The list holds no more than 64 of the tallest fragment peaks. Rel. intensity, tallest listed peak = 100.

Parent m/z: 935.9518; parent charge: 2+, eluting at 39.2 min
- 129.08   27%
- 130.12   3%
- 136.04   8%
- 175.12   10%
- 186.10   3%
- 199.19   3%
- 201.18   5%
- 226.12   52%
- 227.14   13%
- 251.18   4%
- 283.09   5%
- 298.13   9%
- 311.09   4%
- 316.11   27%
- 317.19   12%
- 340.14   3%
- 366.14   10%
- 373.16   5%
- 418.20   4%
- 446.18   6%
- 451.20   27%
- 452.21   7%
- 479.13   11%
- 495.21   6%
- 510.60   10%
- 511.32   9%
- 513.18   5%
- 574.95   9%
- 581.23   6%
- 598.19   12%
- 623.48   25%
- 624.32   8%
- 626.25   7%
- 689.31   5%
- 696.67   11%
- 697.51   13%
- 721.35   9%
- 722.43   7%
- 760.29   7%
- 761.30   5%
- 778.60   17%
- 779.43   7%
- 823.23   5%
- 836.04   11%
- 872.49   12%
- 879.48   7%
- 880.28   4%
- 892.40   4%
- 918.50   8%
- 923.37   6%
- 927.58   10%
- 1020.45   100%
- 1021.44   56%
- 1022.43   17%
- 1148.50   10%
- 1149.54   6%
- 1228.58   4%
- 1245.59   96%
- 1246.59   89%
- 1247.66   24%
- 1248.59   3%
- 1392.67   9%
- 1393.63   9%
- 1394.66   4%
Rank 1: LSDYFPKPYANEEAAR (confidence 99%)
Calculated mass: 1869.8897 Da
Precursor mass error: -0.4 ppm
Share of listed intensity explained: 65%
Bonds covered: 13 of 15
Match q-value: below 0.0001
Labelled peaks: imm Y = 136.04, y1 = 175.12, b2 = 201.18, b3-18 = 298.13, b3 = 316.11, y3 = 317.19, y4 = 446.18, a4 = 451.20, b4 = 479.13, y9(2+) = 510.60, y10(2+) = 574.95, a5 = 598.19, y11(2+) = 623.48, b5 = 626.25, y6 = 689.31, y7 = 760.29, y13(2+) = 778.60, y14(2+) = 836.04, y15(2+) = 879.48, y8 = 923.37, y9 = 1020.45, y9 13C = 1021.44, y10 = 1148.50, y10 13C = 1149.54, y11-17 = 1228.58, y11 = 1245.59, y11 13C = 1246.59, y12 = 1392.67, y12 13C = 1393.63

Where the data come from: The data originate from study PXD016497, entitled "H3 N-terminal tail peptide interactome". Source species: Xenopus laevis. Recorded for this sample: material: egg extract; extract: biotinylated H3.3 N-terminal tail peptide pull-down, streptavidin beads. Protein digestion was performed with trypsin. Acquisition details: instrument Orbitrap Fusion, fragmentation HCD. Low-resolution MS/MS; allow 0.5 m/z on fragment masses.